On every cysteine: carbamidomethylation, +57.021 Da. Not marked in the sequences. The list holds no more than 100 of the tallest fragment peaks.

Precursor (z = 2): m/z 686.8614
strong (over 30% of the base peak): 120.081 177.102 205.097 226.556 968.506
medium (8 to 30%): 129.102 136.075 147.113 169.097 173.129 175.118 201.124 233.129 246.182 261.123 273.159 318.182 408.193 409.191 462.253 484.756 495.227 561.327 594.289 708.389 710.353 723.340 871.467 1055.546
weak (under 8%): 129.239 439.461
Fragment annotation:
147.113,y1
246.182,y2
462.253,y4
561.327,y5
708.389,y6
871.467,y7
968.506,y8
484.756,y8 2+
1055.546,y9
205.097,b2
318.182,b3
129.102,y1-H2O
177.102,a2
173.129,internal IS-CO
201.124,internal IS
233.129,internal PY-CO
261.123,internal PY
408.193,internal PYF
495.227,internal SPYF
723.340,internal PYFVTD
120.081,immonium F
136.075,immonium Y
First choice: GFISPYFVTDVK
Certainty: very high, 99%
Competing matches: none close
Monoisotopic mass: 1371.7075 Da; Matched intensity: 72%; Bonds covered: 9 of 11; Neutral mass: 1371.708 Da; Residues whose order the peaks leave open: G1-F2, T9-D10

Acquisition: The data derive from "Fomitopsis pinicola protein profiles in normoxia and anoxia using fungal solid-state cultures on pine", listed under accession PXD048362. Species: Fomitopsis pinicola. Proteolysis was carried out with trypsin. Analysis was carried out on Orbitrap Exploris 480.